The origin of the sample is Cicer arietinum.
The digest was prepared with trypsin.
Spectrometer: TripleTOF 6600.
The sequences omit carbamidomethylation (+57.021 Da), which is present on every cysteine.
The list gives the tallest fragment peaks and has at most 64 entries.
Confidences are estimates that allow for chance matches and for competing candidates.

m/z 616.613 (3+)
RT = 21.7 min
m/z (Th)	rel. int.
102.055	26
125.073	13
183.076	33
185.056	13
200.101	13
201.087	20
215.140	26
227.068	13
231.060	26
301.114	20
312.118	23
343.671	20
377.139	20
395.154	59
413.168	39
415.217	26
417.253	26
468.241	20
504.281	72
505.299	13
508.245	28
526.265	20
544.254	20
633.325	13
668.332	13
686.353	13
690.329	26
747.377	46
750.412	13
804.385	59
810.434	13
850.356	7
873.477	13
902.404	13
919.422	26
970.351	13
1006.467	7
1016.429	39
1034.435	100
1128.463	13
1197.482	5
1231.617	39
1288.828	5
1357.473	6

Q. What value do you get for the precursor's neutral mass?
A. 1846.817 Da [(m/z − 1.00728) × 3].

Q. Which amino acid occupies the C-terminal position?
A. Arginine, written R.

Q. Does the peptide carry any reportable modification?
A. None to report.

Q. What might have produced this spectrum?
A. EAETLAAQDDGGGESLER (confidence 0.99)

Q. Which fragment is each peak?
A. {"a1+": 102.055, "b2-H2O+": 183.076, "b2+": 201.087, "int TL": 215.140, "int DD": 231.060, "int GGGE": 301.114, "b3-H2O+": 312.118, "b4-H2O+": 413.168, "int AETL": 415.217, "y3+": 417.253, "y4+": 504.281, "b5+": 544.254, "y5+": 633.325, "b7-H2O+": 668.332, "y6+": 690.329, "y7+": 747.377, "y8+": 804.385, "y9+": 919.422, "y10-H2O+": 1016.429, "y10+": 1034.435, "b13-H2O+": 1197.482}

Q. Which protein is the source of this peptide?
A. ABC transporter F family member 1 (LOC101504835, A0A1S2YK90), residues 152 to 169.

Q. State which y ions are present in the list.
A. y3, y4, y5, y6, y7, y8, y9 and y10.

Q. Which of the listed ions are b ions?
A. b2 and b5.